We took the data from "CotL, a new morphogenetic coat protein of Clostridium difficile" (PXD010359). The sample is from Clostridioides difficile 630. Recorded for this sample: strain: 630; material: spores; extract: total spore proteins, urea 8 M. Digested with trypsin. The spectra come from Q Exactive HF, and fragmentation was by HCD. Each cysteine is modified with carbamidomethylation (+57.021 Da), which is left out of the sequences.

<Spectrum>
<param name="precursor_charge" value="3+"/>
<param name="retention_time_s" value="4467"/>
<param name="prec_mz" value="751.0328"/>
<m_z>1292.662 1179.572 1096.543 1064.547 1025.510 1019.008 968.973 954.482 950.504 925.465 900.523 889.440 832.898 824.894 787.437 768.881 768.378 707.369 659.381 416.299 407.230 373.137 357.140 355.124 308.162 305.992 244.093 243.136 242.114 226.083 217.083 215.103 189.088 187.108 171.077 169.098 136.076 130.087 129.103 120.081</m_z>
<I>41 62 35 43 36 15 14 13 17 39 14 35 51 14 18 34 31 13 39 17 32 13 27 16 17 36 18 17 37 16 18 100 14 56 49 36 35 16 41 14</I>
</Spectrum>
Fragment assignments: y1-H2O = 129.103; y1-NH3 = 130.087; immonium Y = 136.076; internal TS-H2O = 171.077; a2 = 187.108; internal TS = 189.088; b2 = 215.103; internal DT = 217.083; internal EN-H2O = 226.083; internal IE = 243.136; internal EN = 244.093; internal ENE-H2O = 355.124; internal ENE = 373.137; y3 = 416.299; y5 = 659.381; y12++ = 768.378; y12++ isotope = 768.881; y6 = 787.437; y13++ = 832.898; y14++ = 889.440; y7 = 950.504; y17++ = 1019.008; y8 = 1064.547; y9 = 1179.572; y10 = 1292.662
Assignment: VDTSAIENEIDNYQNELRK
Assignment confidence: confident, 99%
Not ruled out: none
Mass error: +0.1 ppm
Matched intensity: 68%
Bonds covered: 11 of 18
Precursor neutral mass: 2250.077 Da
Stretches of unproven order: V1-D2, T3-A5, N8-E9, N15-E16, L17-K19